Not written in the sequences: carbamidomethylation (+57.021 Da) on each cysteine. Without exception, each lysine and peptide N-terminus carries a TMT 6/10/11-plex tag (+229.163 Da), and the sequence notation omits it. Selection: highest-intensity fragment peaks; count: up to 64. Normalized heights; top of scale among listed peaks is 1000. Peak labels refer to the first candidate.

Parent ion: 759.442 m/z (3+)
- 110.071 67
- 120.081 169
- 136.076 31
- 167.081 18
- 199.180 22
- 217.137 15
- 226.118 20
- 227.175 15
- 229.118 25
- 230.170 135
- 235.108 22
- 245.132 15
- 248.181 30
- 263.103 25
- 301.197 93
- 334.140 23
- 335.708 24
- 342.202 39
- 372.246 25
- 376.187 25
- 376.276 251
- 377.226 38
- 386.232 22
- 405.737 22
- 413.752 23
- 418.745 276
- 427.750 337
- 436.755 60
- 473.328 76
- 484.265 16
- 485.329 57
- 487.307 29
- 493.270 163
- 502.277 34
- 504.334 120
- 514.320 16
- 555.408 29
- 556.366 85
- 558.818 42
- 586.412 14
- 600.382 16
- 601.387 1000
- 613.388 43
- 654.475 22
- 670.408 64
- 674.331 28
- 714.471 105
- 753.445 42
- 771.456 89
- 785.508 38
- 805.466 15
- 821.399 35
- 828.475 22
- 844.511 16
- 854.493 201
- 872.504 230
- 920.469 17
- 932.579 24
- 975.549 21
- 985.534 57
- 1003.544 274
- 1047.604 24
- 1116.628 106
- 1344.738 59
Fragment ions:
601.39 → y3
1003.54 → b9
376.28 → y1
872.50 → b8
854.49 → b8-H2O
120.08 → imm. F
230.17 → whole tag
504.33 → y2
1116.63 → b10
714.47 → y4
301.20 → y3^2
771.46 → b7
556.37 → b4
670.41 → b6
1344.74 → b12
985.53 → b9-H2O
485.33 → b3
613.39 → b5
342.20 → IID internal
785.51 → y5
487.31 → y2-NH3
376.19 → IDF internal
372.25 → b2
263.10 → DF internal
229.12 → ID internal
932.58 → y6
1047.60 → y7
334.14 → DFA internal
199.18 → II-CO internal
235.11 → DF-CO internal
975.55 → a9
226.12 → PQ internal
844.51 → a8
217.14 → MI-CO internal
227.18 → II internal
245.13 → MI internal
First choice: AALAGGTTMIIDFAIPQK
Confidence: very strong
Modifications: only the fixed ones
Elemental formula: C98[13C]8H176N22[15N]2O28S
Theoretical neutral mass: 2275.3016 Da
Bond coverage: 16 of 17
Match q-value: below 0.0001
Source protein: Dihydropyrimidinase (Dpys, Q9EQF5)
Residues the ladder does not order: A1-A2

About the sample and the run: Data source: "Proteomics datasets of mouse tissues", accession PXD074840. Organism of origin: Mus musculus. Sample details: strain: C57BL/6N; sex: male and female mixed in TMT set. Protease: trypsin. MS2 spectra: HCD, acquired on Orbitrap Exploris 240.